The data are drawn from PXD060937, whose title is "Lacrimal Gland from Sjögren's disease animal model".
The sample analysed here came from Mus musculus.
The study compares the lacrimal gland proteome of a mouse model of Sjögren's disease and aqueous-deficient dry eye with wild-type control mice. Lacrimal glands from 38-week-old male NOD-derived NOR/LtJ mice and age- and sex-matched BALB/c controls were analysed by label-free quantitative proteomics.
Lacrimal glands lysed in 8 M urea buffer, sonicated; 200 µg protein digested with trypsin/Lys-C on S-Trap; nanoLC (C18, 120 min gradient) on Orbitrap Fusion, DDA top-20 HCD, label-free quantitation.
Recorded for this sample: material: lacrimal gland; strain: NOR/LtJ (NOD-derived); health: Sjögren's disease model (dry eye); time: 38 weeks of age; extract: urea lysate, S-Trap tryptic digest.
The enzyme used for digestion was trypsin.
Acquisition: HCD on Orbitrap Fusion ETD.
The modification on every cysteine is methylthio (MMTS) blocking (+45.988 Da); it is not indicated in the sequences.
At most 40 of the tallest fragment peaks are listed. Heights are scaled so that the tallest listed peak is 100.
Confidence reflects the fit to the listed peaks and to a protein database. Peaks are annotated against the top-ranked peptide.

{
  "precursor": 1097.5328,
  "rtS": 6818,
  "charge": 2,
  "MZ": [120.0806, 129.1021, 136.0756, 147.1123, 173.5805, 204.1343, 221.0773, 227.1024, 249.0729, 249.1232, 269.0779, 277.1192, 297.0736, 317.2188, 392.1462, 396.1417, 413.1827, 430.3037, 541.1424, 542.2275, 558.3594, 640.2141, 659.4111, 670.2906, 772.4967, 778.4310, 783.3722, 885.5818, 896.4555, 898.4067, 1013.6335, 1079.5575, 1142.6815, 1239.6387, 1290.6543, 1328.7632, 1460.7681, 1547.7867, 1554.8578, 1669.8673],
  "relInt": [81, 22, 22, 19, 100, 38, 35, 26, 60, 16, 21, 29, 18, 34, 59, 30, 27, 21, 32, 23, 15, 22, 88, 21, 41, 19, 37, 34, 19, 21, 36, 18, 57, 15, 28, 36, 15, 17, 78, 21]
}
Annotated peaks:
y1 +K	147.1123
y2 +G	204.1343
y3 +L	317.2188
y4 +L	430.3037
y5 +Q	558.3594
y6 +T	659.4111
y7 +I	772.4967
y8 +L	885.5818
y9 +Q	1013.6335
y10 +E	1142.6815
y11 +W	1328.7632
y13 +PE	1554.8578
y14 +D	1669.8673
b2 +VC	249.0729
b3 +F	396.1417
b5 +ED	640.2141
y1-18	129.1021
a2	221.0773
internal-PE	227.1024
internal-FE-28	249.1232
internal-CF-28	269.0779
internal-FE	277.1192
internal-CF	297.0736
internal-FED	392.1462
internal-PEW	413.1827
internal-CFED	541.1424
internal-PEWE	542.2275
internal-PEWEQL	783.3722
immonium F	120.0806
Best candidate: VCFEDPEWEQLITQLLGK
Posterior probability: 0.99
Alternatives: n/a
PTMs: only the fixed ones | Elemental formula: C99H152N22O30S2 | Intensity explained: 78% | Protein: Myb-binding protein 1A (Mybbp1a, Q7TPV4) | Location: 1042-1059 | Order taken from the database: V1-C2, P6-E7